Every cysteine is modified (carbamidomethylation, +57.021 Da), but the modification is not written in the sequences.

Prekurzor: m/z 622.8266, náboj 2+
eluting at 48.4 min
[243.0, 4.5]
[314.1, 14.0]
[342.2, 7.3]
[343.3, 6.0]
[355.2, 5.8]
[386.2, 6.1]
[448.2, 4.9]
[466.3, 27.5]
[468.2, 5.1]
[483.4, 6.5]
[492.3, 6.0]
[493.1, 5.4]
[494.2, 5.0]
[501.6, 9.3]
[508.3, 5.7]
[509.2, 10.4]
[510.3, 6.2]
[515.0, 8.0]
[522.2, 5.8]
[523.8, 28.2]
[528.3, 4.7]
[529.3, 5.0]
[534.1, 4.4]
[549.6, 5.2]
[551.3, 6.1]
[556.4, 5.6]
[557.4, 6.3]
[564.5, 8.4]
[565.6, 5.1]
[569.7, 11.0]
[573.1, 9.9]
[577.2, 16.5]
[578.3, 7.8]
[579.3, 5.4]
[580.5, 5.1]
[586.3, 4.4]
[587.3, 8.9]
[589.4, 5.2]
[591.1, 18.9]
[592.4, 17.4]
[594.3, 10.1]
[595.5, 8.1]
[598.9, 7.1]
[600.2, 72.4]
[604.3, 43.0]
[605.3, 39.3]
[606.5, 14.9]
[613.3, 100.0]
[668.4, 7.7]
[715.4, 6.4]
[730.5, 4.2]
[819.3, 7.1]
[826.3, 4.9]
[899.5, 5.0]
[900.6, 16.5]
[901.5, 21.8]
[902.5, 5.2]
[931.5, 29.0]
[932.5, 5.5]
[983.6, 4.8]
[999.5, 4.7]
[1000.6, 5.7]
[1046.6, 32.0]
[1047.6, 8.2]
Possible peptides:
#1 VVDPTGVESVSR, high, 99%
Error: -1.8 ppm
Explained intensity: 26%
Measured neutral mass: 1243.639 Da
Residues whose order the peaks leave open: P4-V7, S9-V10, S11-R12
Identified fragments:
[243.0, 4.5] <n/a>
[314.1, 14.0] <b_3>
[342.2, 7.3] <n/a>
[343.3, 6.0] <n/a>
[355.2, 5.8] <n/a>
[386.2, 6.1] <n/a>
[448.2, 4.9] <y_4>
[466.3, 27.5] <y_9++>
[468.2, 5.1] <n/a>
[483.4, 6.5] <n/a>
[492.3, 6.0] <n/a>
[493.1, 5.4] <n/a>
[494.2, 5.0] <n/a>
[501.6, 9.3] <n/a>
[508.3, 5.7] <n/a>
[509.2, 10.4] <n/a>
[510.3, 6.2] <n/a>
[515.0, 8.0] <n/a>
[522.2, 5.8] <n/a>
[523.8, 28.2] <y_10++>
[528.3, 4.7] <n/a>
[529.3, 5.0] <n/a>
[534.1, 4.4] <n/a>
[549.6, 5.2] <n/a>
[551.3, 6.1] <b_6-H2O>
[556.4, 5.6] <n/a>
[557.4, 6.3] <n/a>
[564.5, 8.4] <y_11-H2O++>
[565.6, 5.1] <n/a>
[569.7, 11.0] <n/a>
[573.1, 9.9] <n/a>
[577.2, 16.5] <y_5>
[578.3, 7.8] <y_5 isotope>
[579.3, 5.4] <n/a>
[580.5, 5.1] <n/a>
[586.3, 4.4] <n/a>
[587.3, 8.9] <n/a>
[589.4, 5.2] <n/a>
[591.1, 18.9] <n/a>
[592.4, 17.4] <n/a>
[594.3, 10.1] <n/a>
[595.5, 8.1] <n/a>
[598.9, 7.1] <n/a>
[600.2, 72.4] <n/a>
[604.3, 43.0] <n/a>
[605.3, 39.3] <n/a>
[606.5, 14.9] <n/a>
[613.3, 100.0] <n/a>
[668.4, 7.7] <b_7>
[715.4, 6.4] <y_7-H2O>
[730.5, 4.2] <n/a>
[819.3, 7.1] <n/a>
[826.3, 4.9] <n/a>
[899.5, 5.0] <n/a>
[900.6, 16.5] <n/a>
[901.5, 21.8] <n/a>
[902.5, 5.2] <n/a>
[931.5, 29.0] <y_9>
[932.5, 5.5] <y_9 isotope>
[983.6, 4.8] <b_10>
[999.5, 4.7] <n/a>
[1000.6, 5.7] <n/a>
[1046.6, 32.0] <y_10>
[1047.6, 8.2] <y_10 isotope>

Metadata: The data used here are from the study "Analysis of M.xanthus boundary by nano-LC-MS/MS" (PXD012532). Sample: Myxococcus xanthus DK 1622. Recorded for this sample: strain: DK1622; material: colony cells from interaction zone; medium: CTT agar (1.5%); pairing: wild type with wild type (non-boundary); genotype: wild type. The sample was digested using trypsin. The spectra come from LTQ Orbitrap Velos, and fragmentation was by CID. Fragments were measured at unit resolution, so match them within 0.5 m/z.